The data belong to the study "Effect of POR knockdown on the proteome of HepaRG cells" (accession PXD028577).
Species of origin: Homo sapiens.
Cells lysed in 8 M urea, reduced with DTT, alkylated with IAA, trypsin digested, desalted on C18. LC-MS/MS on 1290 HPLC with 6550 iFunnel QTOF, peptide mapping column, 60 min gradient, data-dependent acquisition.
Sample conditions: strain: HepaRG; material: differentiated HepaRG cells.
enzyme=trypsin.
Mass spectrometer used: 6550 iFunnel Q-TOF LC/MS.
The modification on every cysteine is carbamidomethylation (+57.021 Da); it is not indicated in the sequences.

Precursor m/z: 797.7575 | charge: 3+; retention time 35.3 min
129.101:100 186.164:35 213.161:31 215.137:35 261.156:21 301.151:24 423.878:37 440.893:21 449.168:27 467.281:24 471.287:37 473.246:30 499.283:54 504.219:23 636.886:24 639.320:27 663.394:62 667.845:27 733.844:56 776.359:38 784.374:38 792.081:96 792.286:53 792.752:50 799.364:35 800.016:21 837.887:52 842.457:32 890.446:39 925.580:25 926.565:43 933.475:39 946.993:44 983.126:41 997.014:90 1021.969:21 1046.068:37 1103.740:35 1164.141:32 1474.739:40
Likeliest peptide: KGDVVIVLTGWRPGSGFTNTMR (weak, 60%)
Neutral mass: 2390.251 Da
Annotation:
129.101 100 n/a
186.164 35 n/a
213.161 31 n/a
215.137 35 n/a
261.156 21 n/a
301.151 24 b3
423.878 37 n/a
440.893 21 n/a
449.168 27 n/a
467.281 24 n/a
471.287 37 n/a
473.246 30 n/a
499.283 54 b5
504.219 23 y4-NH3
636.886 24 n/a
639.320 27 n/a
663.394 62 n/a
667.845 27 n/a
733.844 56 y13++
776.359 38 n/a
784.374 38 y14++
792.081 96 p-NH3+++
792.286 53 n/a
792.752 50 n/a
799.364 35 n/a
800.016 21 n/a
837.887 52 n/a
842.457 32 n/a
890.446 39 y16++
925.580 25 b9
926.565 43 n/a
933.475 39 n/a
946.993 44 y17++
983.126 41 n/a
997.014 90 n/a
1021.969 21 n/a
1046.068 37 y19++
1103.740 35 n/a
1164.141 32 n/a
1474.739 40 n/a